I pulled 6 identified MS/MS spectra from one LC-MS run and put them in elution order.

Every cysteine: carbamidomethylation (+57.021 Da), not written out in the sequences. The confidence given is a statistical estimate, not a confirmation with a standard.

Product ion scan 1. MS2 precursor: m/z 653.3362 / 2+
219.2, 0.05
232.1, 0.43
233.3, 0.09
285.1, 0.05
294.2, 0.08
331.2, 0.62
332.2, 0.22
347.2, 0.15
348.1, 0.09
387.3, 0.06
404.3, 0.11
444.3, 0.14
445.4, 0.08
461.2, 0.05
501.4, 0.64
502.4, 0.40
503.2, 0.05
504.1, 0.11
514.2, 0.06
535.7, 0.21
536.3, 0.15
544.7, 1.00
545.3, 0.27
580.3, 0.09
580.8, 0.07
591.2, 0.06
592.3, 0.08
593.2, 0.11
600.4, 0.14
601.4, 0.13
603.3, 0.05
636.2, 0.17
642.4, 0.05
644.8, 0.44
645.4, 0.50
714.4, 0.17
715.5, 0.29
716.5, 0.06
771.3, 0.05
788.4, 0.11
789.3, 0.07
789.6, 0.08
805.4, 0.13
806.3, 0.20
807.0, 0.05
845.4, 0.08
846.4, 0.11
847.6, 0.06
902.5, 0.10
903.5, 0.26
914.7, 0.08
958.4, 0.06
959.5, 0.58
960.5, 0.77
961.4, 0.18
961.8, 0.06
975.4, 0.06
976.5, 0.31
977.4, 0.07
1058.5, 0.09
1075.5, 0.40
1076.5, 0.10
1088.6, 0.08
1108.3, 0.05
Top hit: FAQGGMNVGIVGR
Probability: 0.99
Calculated monoisotopic mass: 1304.6659 Da | Bonds covered: 10 of 12 | Protein's organism: Prymnesium parvum
Annotation:
219.2, 0.05 b2
232.1, 0.43 y2
233.3, 0.09 none
285.1, 0.05 none
294.2, 0.08 none
331.2, 0.62 y3
332.2, 0.22 none
347.2, 0.15 b3
348.1, 0.09 none
387.3, 0.06 b4-17
404.3, 0.11 b4
444.3, 0.14 y4
445.4, 0.08 none
461.2, 0.05 b5
501.4, 0.64 y5
502.4, 0.40 none
503.2, 0.05 none
504.1, 0.11 none
514.2, 0.06 none
535.7, 0.21 none
536.3, 0.15 none
544.7, 1.00 y11^2
545.3, 0.27 none
580.3, 0.09 none
580.8, 0.07 none
591.2, 0.06 none
592.3, 0.08 b6
593.2, 0.11 none
600.4, 0.14 y6
601.4, 0.13 none
603.3, 0.05 none
636.2, 0.17 none
642.4, 0.05 none
644.8, 0.44 parent-18^2
645.4, 0.50 none
714.4, 0.17 y7
715.5, 0.29 none
716.5, 0.06 none
771.3, 0.05 none
788.4, 0.11 b8-17
789.3, 0.07 none
789.6, 0.08 none
805.4, 0.13 b8
806.3, 0.20 none
807.0, 0.05 none
845.4, 0.08 none
846.4, 0.11 none
847.6, 0.06 none
902.5, 0.10 y9
903.5, 0.26 none
914.7, 0.08 none
958.4, 0.06 b10-17
959.5, 0.58 y10
960.5, 0.77 none
961.4, 0.18 none
961.8, 0.06 none
975.4, 0.06 b10
976.5, 0.31 none
977.4, 0.07 none
1058.5, 0.09 none
1075.5, 0.40 none
1076.5, 0.10 none
1088.6, 0.08 none
1108.3, 0.05 none

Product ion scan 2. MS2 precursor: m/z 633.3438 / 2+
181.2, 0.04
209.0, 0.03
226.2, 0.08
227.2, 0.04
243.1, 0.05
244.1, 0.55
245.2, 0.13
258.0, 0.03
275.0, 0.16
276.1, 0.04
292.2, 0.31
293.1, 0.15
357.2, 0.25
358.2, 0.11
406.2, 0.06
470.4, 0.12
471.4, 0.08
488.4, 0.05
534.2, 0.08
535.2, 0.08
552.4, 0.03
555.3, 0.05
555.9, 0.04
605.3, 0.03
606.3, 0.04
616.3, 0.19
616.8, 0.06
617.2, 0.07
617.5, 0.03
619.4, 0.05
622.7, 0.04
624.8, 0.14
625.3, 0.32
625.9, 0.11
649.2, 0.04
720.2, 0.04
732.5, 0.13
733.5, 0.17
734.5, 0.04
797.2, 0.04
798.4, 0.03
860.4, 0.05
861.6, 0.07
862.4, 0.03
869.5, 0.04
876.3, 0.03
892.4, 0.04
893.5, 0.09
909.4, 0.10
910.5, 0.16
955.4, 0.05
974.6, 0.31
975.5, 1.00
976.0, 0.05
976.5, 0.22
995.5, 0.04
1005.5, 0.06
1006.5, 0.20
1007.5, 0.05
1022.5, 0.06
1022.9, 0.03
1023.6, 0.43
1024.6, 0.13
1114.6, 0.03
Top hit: YQNQVYLLPK
Probability: 0.99
Calculated monoisotopic mass: 1264.6816 Da | Bonds covered: 6 of 9 | Protein's organism: Prymnesium parvum
Annotation:
181.2, 0.04 none
209.0, 0.03 none
226.2, 0.08 y2-18
227.2, 0.04 none
243.1, 0.05 none
244.1, 0.55 y2
245.2, 0.13 none
258.0, 0.03 none
275.0, 0.16 b2-17
276.1, 0.04 none
292.2, 0.31 b2
293.1, 0.15 none
357.2, 0.25 y3
358.2, 0.11 none
406.2, 0.06 b3
470.4, 0.12 y4
471.4, 0.08 none
488.4, 0.05 none
534.2, 0.08 b4
535.2, 0.08 none
552.4, 0.03 none
555.3, 0.05 none
555.9, 0.04 none
605.3, 0.03 a5
606.3, 0.04 none
616.3, 0.19 b5-17
616.8, 0.06 none
617.2, 0.07 none
617.5, 0.03 none
619.4, 0.05 none
622.7, 0.04 none
624.8, 0.14 none
625.3, 0.32 parent-17^2
625.9, 0.11 none
649.2, 0.04 none
720.2, 0.04 none
732.5, 0.13 y6
733.5, 0.17 none
734.5, 0.04 none
797.2, 0.04 none
798.4, 0.03 none
860.4, 0.05 none
861.6, 0.07 none
862.4, 0.03 none
869.5, 0.04 none
876.3, 0.03 none
892.4, 0.04 b7-17
893.5, 0.09 none
909.4, 0.10 b7
910.5, 0.16 none
955.4, 0.05 none
974.6, 0.31 y8
975.5, 1.00 none
976.0, 0.05 none
976.5, 0.22 none
995.5, 0.04 none
1005.5, 0.06 b8-17
1006.5, 0.20 none
1007.5, 0.05 none
1022.5, 0.06 b8
1022.9, 0.03 none
1023.6, 0.43 none
1024.6, 0.13 none
1114.6, 0.03 none

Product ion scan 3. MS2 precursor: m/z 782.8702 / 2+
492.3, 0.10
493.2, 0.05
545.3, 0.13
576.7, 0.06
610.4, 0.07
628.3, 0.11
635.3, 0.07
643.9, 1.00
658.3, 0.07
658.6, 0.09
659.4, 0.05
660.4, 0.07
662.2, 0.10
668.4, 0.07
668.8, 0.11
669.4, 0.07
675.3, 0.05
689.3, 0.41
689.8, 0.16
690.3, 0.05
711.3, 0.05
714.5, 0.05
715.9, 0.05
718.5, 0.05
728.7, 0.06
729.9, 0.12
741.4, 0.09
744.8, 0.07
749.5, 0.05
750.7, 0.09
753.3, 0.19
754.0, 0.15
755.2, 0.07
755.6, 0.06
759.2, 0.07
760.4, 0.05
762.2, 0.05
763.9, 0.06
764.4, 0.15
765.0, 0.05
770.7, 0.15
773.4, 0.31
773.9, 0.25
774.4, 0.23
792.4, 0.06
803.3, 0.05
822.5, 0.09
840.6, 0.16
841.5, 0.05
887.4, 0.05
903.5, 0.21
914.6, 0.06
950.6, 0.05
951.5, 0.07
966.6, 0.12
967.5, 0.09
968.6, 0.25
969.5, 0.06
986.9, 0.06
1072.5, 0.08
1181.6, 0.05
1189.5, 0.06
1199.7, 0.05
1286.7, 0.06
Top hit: YDPTNANMLAEVAR
Probability: 0.90
Calculated monoisotopic mass: 1563.7351 Da | Bonds covered: 5 of 13 | Protein's organism: Prymnesium parvum
Annotation:
492.3, 0.10 none
493.2, 0.05 none
545.3, 0.13 y5
576.7, 0.06 none
610.4, 0.07 none
628.3, 0.11 none
635.3, 0.07 none
643.9, 1.00 y12^2
658.3, 0.07 none
658.6, 0.09 y6
659.4, 0.05 none
660.4, 0.07 none
662.2, 0.10 b6
668.4, 0.07 none
668.8, 0.11 none
669.4, 0.07 none
675.3, 0.05 none
689.3, 0.41 none
689.8, 0.16 none
690.3, 0.05 none
711.3, 0.05 none
714.5, 0.05 none
715.9, 0.05 none
718.5, 0.05 none
728.7, 0.06 none
729.9, 0.12 none
741.4, 0.09 none
744.8, 0.07 none
749.5, 0.05 none
750.7, 0.09 none
753.3, 0.19 none
754.0, 0.15 none
755.2, 0.07 none
755.6, 0.06 none
759.2, 0.07 none
760.4, 0.05 none
762.2, 0.05 none
763.9, 0.06 none
764.4, 0.15 none
765.0, 0.05 none
770.7, 0.15 none
773.4, 0.31 none
773.9, 0.25 parent-18^2
774.4, 0.23 none
792.4, 0.06 none
803.3, 0.05 none
822.5, 0.09 none
840.6, 0.16 none
841.5, 0.05 none
887.4, 0.05 none
903.5, 0.21 y8
914.6, 0.06 none
950.6, 0.05 none
951.5, 0.07 none
966.6, 0.12 none
967.5, 0.09 none
968.6, 0.25 none
969.5, 0.06 none
986.9, 0.06 none
1072.5, 0.08 none
1181.6, 0.05 none
1189.5, 0.06 y11
1199.7, 0.05 none
1286.7, 0.06 y12

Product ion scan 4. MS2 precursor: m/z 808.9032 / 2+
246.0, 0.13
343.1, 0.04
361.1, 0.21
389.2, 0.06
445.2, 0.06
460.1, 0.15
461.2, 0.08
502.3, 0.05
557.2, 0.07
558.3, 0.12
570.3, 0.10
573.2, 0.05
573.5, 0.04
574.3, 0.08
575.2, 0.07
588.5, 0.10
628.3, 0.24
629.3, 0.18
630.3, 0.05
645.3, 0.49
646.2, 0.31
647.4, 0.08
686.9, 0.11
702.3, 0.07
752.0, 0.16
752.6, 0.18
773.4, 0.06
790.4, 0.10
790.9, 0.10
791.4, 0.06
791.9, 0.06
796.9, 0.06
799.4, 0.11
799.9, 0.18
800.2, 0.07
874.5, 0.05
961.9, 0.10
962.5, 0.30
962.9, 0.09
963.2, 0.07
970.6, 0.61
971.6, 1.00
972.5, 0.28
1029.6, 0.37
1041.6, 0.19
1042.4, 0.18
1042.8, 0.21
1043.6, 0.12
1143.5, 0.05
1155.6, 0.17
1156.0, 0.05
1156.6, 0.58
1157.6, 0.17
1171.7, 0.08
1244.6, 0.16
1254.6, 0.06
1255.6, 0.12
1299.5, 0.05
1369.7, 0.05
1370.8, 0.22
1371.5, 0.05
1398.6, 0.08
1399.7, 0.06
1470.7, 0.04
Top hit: LMQTNPVMEALGNAK
Probability: 0.90
Calculated monoisotopic mass: 1615.8062 Da | Bonds covered: 10 of 14 | Protein's organism: Prymnesium parvum
Annotation:
246.0, 0.13 none
343.1, 0.04 none
361.1, 0.21 none
389.2, 0.06 y4
445.2, 0.06 none
460.1, 0.15 none
461.2, 0.08 none
502.3, 0.05 y5
557.2, 0.07 none
558.3, 0.12 none
570.3, 0.10 b5-18
573.2, 0.05 y6
573.5, 0.04 none
574.3, 0.08 none
575.2, 0.07 none
588.5, 0.10 b5
628.3, 0.24 none
629.3, 0.18 none
630.3, 0.05 none
645.3, 0.49 none
646.2, 0.31 none
647.4, 0.08 none
686.9, 0.11 y13^2
702.3, 0.07 y7
752.0, 0.16 none
752.6, 0.18 y14^2
773.4, 0.06 none
790.4, 0.10 none
790.9, 0.10 none
791.4, 0.06 none
791.9, 0.06 none
796.9, 0.06 none
799.4, 0.11 none
799.9, 0.18 parent-18^2
800.2, 0.07 none
874.5, 0.05 none
961.9, 0.10 none
962.5, 0.30 none
962.9, 0.09 none
963.2, 0.07 none
970.6, 0.61 none
971.6, 1.00 none
972.5, 0.28 none
1029.6, 0.37 y10
1041.6, 0.19 none
1042.4, 0.18 none
1042.8, 0.21 none
1043.6, 0.12 none
1143.5, 0.05 y11
1155.6, 0.17 none
1156.0, 0.05 none
1156.6, 0.58 none
1157.6, 0.17 none
1171.7, 0.08 none
1244.6, 0.16 y12
1254.6, 0.06 none
1255.6, 0.12 none
1299.5, 0.05 none
1369.7, 0.05 none
1370.8, 0.22 none
1371.5, 0.05 none
1398.6, 0.08 none
1399.7, 0.06 none
1470.7, 0.04 b14

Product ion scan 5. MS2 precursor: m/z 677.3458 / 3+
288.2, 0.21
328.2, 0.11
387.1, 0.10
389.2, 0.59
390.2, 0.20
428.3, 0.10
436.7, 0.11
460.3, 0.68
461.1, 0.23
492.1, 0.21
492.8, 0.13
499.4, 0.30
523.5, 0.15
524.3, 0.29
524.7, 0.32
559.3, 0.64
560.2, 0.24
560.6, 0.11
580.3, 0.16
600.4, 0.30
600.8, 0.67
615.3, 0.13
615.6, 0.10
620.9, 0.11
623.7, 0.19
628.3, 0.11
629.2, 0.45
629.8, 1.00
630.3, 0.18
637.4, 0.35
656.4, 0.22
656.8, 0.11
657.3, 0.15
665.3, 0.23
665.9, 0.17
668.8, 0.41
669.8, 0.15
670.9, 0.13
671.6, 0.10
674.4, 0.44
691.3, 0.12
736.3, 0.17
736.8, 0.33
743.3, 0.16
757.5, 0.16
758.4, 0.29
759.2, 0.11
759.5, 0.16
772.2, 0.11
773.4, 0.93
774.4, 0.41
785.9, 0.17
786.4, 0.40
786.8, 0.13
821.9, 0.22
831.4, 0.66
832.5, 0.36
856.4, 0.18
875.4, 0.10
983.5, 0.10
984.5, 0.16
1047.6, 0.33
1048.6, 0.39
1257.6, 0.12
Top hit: VHFLGGGYPDDVVDVATLR
Probability: 0.99
Calculated monoisotopic mass: 2029.0269 Da | Bonds covered: 8 of 18 | Protein's organism: Prymnesium parvum
Annotation:
288.2, 0.21 y2
328.2, 0.11 none
387.1, 0.10 none
389.2, 0.59 y3
390.2, 0.20 y3 13C
428.3, 0.10 none
436.7, 0.11 y8^2
460.3, 0.68 y4
461.1, 0.23 y4 13C
492.1, 0.21 none
492.8, 0.13 none
499.4, 0.30 none
523.5, 0.15 none
524.3, 0.29 none
524.7, 0.32 none
559.3, 0.64 y5
560.2, 0.24 y5 13C
560.6, 0.11 none
580.3, 0.16 none
600.4, 0.30 none
600.8, 0.67 y11^2
615.3, 0.13 none
615.6, 0.10 none
620.9, 0.11 none
623.7, 0.19 none
628.3, 0.11 none
629.2, 0.45 none
629.8, 1.00 b12^2
630.3, 0.18 none
637.4, 0.35 none
656.4, 0.22 y6-18
656.8, 0.11 none
657.3, 0.15 none
665.3, 0.23 none
665.9, 0.17 none
668.8, 0.41 none
669.8, 0.15 none
670.9, 0.13 none
671.6, 0.10 parent-18^3
674.4, 0.44 y6
691.3, 0.12 none
736.3, 0.17 none
736.8, 0.33 b14^2
743.3, 0.16 none
757.5, 0.16 none
758.4, 0.29 y15-18^2
759.2, 0.11 none
759.5, 0.16 none
772.2, 0.11 none
773.4, 0.93 y7
774.4, 0.41 y7 13C
785.9, 0.17 none
786.4, 0.40 b15^2
786.8, 0.13 none
821.9, 0.22 none
831.4, 0.66 b8
832.5, 0.36 b8 13C
856.4, 0.18 none
875.4, 0.10 none
983.5, 0.10 none
984.5, 0.16 none
1047.6, 0.33 none
1048.6, 0.39 none
1257.6, 0.12 b12

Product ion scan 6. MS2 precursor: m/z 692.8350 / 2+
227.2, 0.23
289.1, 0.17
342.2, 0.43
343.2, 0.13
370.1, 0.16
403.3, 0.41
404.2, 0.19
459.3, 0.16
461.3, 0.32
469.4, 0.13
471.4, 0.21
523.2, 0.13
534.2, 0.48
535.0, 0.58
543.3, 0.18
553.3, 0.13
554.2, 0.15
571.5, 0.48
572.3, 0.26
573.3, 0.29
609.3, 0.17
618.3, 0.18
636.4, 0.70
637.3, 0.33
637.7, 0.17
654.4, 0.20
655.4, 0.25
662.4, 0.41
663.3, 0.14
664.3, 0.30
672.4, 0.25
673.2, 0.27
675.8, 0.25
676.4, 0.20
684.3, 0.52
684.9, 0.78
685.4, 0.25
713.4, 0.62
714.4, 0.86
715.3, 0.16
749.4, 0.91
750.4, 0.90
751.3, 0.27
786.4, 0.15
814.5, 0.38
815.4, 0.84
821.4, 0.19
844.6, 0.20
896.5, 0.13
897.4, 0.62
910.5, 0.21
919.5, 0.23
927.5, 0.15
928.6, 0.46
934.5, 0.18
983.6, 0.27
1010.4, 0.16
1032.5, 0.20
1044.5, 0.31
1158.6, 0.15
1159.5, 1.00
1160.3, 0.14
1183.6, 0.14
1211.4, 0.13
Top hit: LLDFFSQMNNR
Probability: 0.99
Calculated monoisotopic mass: 1383.6605 Da | Bonds covered: 8 of 10 | Protein's organism: Prymnesium parvum
Annotation:
227.2, 0.23 b2
289.1, 0.17 y2
342.2, 0.43 b3
343.2, 0.13 none
370.1, 0.16 none
403.3, 0.41 y3
404.2, 0.19 none
459.3, 0.16 none
461.3, 0.32 a4
469.4, 0.13 none
471.4, 0.21 b4-18
523.2, 0.13 none
534.2, 0.48 y4
535.0, 0.58 none
543.3, 0.18 none
553.3, 0.13 none
554.2, 0.15 none
571.5, 0.48 none
572.3, 0.26 none
573.3, 0.29 none
609.3, 0.17 none
618.3, 0.18 b5-18
636.4, 0.70 b5
637.3, 0.33 b5 13C
637.7, 0.17 none
654.4, 0.20 none
655.4, 0.25 none
662.4, 0.41 y5
663.3, 0.14 y5 13C
664.3, 0.30 none
672.4, 0.25 none
673.2, 0.27 none
675.8, 0.25 none
676.4, 0.20 none
684.3, 0.52 none
684.9, 0.78 none
685.4, 0.25 none
713.4, 0.62 none
714.4, 0.86 none
715.3, 0.16 none
749.4, 0.91 y6
750.4, 0.90 none
751.3, 0.27 none
786.4, 0.15 none
814.5, 0.38 none
815.4, 0.84 none
821.4, 0.19 none
844.6, 0.20 none
896.5, 0.13 y7
897.4, 0.62 none
910.5, 0.21 none
919.5, 0.23 none
927.5, 0.15 none
928.6, 0.46 none
934.5, 0.18 none
983.6, 0.27 none
1010.4, 0.16 none
1032.5, 0.20 none
1044.5, 0.31 none
1158.6, 0.15 y9
1159.5, 1.00 none
1160.3, 0.14 none
1183.6, 0.14 none
1211.4, 0.13 none

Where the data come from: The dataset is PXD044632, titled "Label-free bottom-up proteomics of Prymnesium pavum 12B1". Sample origin: Prymnesium parvum. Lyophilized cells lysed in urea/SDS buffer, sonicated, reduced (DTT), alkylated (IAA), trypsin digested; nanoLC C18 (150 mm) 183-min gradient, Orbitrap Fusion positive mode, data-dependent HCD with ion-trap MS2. Conditions of this sample: strain: 12B1; material: lyophilized cell pellet; extract: tryptic peptides (urea/SDS lysate). Digestion of the proteins employed trypsin. Mass spectrometer Orbitrap Fusion, fragmentation CID. MS2 resolution: low (0.5 m/z tolerance).